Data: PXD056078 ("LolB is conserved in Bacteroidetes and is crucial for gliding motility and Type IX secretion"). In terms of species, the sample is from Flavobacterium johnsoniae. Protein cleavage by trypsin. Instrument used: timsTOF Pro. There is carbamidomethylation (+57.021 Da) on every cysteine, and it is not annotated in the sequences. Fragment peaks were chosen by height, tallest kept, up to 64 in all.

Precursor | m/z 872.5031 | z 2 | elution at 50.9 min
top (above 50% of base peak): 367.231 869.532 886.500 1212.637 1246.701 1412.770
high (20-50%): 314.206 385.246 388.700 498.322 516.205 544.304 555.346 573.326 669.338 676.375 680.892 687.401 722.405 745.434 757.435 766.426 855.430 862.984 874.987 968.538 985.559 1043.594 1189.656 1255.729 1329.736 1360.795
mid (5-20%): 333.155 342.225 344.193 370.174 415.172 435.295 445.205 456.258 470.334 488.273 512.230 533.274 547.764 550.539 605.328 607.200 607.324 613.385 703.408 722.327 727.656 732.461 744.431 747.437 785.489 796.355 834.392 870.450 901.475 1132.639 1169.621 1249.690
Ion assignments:
y(4): 488.273
y(8): 886.500
y(9): 985.559
y(10): 1132.639
y(11): 1189.656
y(12): 1246.701
y(15)^2: 766.426
b(3): 314.206
b(4): 385.246
b(5): 498.322
b(6): 555.346
y(9)-17: 968.538
y(14)-18: 1412.770
y(15)-18^2: 757.435
b(4)-18: 367.231
a(5): 470.334
Peptide matches:
1. VITAIGGFVPTSILNNK (99%)
Elemental formula: C80H134N20O23; Error: -0.8 ppm; Intensity explained: 36%; Bonds covered: 9 of 16; Protein match: Beta-ketoacyl-[acyl-carrier-protein] synthase III (fabH, A0A1M5MY96); Residues: 4-20; Peptide ends: one end was not made by the enzyme; Residues the ladder does not order: V1-I2, P10-I13, L14-K17